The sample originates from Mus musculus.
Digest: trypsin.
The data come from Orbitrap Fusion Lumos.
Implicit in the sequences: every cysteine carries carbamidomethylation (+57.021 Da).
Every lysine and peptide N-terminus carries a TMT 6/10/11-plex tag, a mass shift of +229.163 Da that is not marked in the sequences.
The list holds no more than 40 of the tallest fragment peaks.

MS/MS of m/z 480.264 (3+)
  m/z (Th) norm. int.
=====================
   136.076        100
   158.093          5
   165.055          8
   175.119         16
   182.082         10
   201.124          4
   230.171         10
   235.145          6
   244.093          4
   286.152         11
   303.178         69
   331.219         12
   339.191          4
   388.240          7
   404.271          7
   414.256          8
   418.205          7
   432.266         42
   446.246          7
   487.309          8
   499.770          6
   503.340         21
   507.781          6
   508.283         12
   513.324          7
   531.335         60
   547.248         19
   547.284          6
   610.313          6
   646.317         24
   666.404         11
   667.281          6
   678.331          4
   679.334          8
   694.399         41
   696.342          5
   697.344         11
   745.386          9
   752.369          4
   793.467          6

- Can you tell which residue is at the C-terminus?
  Residue: arginine (R).

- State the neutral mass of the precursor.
  The expression (m/z − 1.00728) × 3 evaluates to 1437.770 Da.

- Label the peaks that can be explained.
  m/z 175.12: y1
m/z 303.18: y2
m/z 418.21: y3
m/z 547.25: y4
m/z 646.32: y5
m/z 745.39: y6
m/z 331.22: b1
m/z 432.27: b2
m/z 531.34: b3
m/z 694.40: b4
m/z 793.47: b5
m/z 158.09: y1-NH3
m/z 286.15: y2-NH3
m/z 414.26: b2-H2O
m/z 513.32: b3-H2O
m/z 404.27: a2
m/z 503.34: a3
m/z 666.40: a4
m/z 201.12: int(TV)
m/z 244.09: int(DQ)
m/z 136.08: imm Y
m/z 230.17: tag ion

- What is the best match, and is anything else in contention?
  TTVYVVEDQR
Assignment confidence: 99%

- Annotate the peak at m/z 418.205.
  The peak at m/z 418.205 belongs to y3, i.e. the last 3 residues (DQR), charge 1+.